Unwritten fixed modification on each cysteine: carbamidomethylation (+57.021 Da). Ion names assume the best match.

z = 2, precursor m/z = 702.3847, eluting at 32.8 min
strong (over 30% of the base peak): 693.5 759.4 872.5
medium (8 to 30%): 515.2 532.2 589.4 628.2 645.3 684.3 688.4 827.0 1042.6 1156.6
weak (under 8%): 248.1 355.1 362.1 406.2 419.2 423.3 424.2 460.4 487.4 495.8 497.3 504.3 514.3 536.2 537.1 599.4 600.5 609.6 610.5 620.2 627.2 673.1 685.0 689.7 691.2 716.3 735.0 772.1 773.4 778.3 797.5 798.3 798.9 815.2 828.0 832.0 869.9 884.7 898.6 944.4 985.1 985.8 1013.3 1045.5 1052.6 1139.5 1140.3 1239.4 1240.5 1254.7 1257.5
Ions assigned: 248.1 -> b2; 362.1 -> b3; 515.2 -> b5-17; 532.2 -> b5; 589.4 -> y5; 627.2 -> b6-18; 628.2 -> b6-17; 645.3 -> b6; 688.4 -> y6; 693.5 -> precursor-18^2+; 716.3 -> b7; 759.4 -> y7; 798.3 -> b8-17; 872.5 -> y8; 944.4 -> b9; 1042.6 -> y10; 1045.5 -> b10; 1139.5 -> y11-17; 1156.6 -> y11; 1240.5 -> b12-17
Proposed peptide: CSNGIIAVETIVK
Reliability: 99%
Modifications: only the fixed ones
Calculated monoisotopic mass: 1402.7490 Da
Bonds covered: 8 of 12
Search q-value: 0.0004
Observed mass: 1402.755 Da
Residues the ladder does not order: C1-S2, G4-I5, I11-K13

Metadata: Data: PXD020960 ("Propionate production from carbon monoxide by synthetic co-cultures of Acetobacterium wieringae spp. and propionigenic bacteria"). The study covers Acetobacterium wieringae and Anaerotignum neopropionicum DSM 3847. Recorded for this sample: strain: Acetobacterium wieringae strain JM + Anaerotignum neopropionicum DSM 3847; material: cell pellet; treatment: carbon monoxide with 20 mM acetate; medium: basal medium with 1 mM formate, 0.1 g/L yeast extract, 20 mM acetate, CO/N2/CO2 (50:30:20) headspace; time: day 4; extract: SDS lysate, in-gel trypsin digest; fraction: gel slice 2. Cleaved with trypsin. How were the spectra acquired? On LTQ Orbitrap, using CID. Fragment masses are of low resolution, good to about 0.5 m/z.